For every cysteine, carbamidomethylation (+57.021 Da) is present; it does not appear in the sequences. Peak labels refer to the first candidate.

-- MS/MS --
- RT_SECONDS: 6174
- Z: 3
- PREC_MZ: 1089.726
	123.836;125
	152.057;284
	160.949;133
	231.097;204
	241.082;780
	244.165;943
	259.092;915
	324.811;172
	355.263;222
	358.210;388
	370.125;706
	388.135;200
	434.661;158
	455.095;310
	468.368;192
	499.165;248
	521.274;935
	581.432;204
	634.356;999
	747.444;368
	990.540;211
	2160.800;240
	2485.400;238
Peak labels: 244.165 y2, 358.210 y3, 521.274 y4, 634.356 y5, 747.444 y6, 990.540 y8, 259.092 b2, 388.135 b3, 241.082 b2-H2O, 370.125 b3-H2O, 499.165 b4-H2O, 231.097 a2
Top candidate: EEEEEEQIS[Phospho]ES[Phospho]ES[Phospho]EDEENEIIYNPK, 0.75

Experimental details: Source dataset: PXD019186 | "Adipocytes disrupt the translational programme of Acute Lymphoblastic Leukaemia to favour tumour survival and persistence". The sample analysed here came from Homo sapiens. Sample conditions: strain: Nalm-6; material: leukaemia cells isolated from co-culture; health: acute lymphoblastic leukaemia; medium: RPMI 1640 with 10% FBS; extract: phosphopeptides (TiO2 enrichment). Proteins were subjected to digestion with trypsin. The measurements were made on Q Exactive.